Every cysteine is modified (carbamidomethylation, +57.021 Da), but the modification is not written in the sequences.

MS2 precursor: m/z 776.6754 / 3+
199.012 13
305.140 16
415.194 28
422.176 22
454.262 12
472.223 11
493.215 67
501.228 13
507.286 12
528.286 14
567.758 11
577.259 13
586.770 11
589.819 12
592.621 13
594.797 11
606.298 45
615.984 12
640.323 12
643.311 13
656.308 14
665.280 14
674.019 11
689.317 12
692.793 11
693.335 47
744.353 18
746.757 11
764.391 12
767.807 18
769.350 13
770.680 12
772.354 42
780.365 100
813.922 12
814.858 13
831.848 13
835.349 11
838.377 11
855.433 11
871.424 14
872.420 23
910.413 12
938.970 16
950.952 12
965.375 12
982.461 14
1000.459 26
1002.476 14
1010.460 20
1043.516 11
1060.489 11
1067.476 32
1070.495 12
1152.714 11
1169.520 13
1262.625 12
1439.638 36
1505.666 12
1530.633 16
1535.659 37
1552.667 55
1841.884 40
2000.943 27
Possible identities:
* GPIM(ox)LDEVECTGTESSLASCR (prob. 99%)
Modified residues: oxidation on M4
Molecular formula: C92H154N26O38S3
Matched intensity: 42%
Bond coverage: 13 of 20
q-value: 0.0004
Organism: Mus musculus
Measured neutral mass: 2327.004 Da
Stretches of unproven order: G1-M4, C10-T11, T13-E14, S19-R21
Assigned peaks: y3+ 422.176, y4+ 493.215, y5+ 606.298, y6+ 693.335, y7+ 780.365, y9+ 1010.460, y10+ 1067.476, b4+ 415.194, b5+ 528.286, b6+ 643.311, b7+ 772.354, b8+ 871.424, b9+ 1000.459, b9-H2O+ 982.461, b14-H2O+ 1530.633, a7+ 744.353, parent-H2O+++ 770.680

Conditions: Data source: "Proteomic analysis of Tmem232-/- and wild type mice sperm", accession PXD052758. The analysed material came from Mus musculus. Sample details: material: sperm from caudal epididymis; time: 8 weeks old; multiplexed genotypes: Tmem232 knockout and wild type. The proteins underwent trypsin digestion. Data were collected on timsTOF Pro. Processing: isotope clusters collapsed and converted to charge 1; other peaks left as measured.